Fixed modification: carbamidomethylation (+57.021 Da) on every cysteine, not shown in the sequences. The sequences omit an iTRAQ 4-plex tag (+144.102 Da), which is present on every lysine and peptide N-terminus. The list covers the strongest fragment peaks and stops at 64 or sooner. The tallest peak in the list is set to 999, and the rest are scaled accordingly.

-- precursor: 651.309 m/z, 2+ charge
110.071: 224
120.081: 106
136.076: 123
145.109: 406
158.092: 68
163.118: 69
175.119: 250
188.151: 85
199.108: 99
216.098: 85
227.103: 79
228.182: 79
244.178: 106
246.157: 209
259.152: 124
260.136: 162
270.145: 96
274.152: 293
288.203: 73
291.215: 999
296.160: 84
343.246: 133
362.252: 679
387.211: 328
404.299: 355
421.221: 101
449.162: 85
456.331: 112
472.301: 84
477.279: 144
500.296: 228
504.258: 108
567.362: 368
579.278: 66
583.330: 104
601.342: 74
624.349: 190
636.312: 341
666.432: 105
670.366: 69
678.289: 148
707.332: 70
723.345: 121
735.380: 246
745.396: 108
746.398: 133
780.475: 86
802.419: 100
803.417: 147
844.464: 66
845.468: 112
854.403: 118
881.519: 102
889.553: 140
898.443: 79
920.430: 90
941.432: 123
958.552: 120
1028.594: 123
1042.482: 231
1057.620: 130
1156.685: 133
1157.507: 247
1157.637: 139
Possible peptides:
* DTSFQICMR, strong, 90%
Modified residues: only the fixed ones
Molecular formula: C51[13C]3H88N15[15N]O17S2
Monoisotopic mass: 1300.6026 Da
Explained intensity: 17%
Source protein: ELMO domain-containing protein 2 (Elmod2, Q8BGF6)
Residues: 88-96
Residues whose order the peaks leave open: I6-M8
Assigned peaks:
  120.081 imm F
  145.109 cleaved tag
  158.092 y1-NH3+
  175.119 y1+
  260.136 b1+
  449.162 y3-NH3+
  579.278 y4+
  707.332 y5+
  723.345 b5+
  854.403 y6+
  941.432 y7+
  1042.482 y8+

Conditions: In terms of species, the sample is from Mus musculus. Sample conditions: material: sperm; itraq mix: Cmtm4 knockout and wild type. Digestion enzyme: trypsin. The instrument in this experiment was Q Exactive.